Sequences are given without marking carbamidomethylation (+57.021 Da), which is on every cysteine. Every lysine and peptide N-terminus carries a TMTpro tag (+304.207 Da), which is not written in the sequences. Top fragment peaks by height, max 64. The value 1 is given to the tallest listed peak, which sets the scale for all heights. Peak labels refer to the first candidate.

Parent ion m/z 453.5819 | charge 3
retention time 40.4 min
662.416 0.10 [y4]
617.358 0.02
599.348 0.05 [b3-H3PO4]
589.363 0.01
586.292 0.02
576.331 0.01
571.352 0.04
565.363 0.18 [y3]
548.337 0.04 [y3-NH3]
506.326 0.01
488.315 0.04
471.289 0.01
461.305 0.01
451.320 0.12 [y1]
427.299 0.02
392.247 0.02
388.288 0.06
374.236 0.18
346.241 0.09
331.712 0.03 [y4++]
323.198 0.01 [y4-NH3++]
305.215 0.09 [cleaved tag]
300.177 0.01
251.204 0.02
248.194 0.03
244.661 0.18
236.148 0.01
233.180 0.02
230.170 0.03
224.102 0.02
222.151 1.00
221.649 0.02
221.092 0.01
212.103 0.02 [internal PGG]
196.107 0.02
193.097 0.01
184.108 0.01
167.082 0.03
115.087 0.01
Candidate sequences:
1. T[Phospho]NPPGGK, probability 95%
Formula: C44[13C]14H98N11[15N]4O19P
Error: -1.0 ppm
Intensity explained: 24%
Bond coverage: 3 of 6
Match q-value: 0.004
Protein: Jupiter microtubule associated homolog 2 (JPT2, Q9H910)
Organism: Homo sapiens
Observed mass: 1357.724 Da

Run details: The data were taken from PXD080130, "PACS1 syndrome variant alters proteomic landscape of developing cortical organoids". Species: Homo sapiens. The digestion used trypsin. Fragmentation by HCD; spectra measured on Orbitrap Fusion Lumos.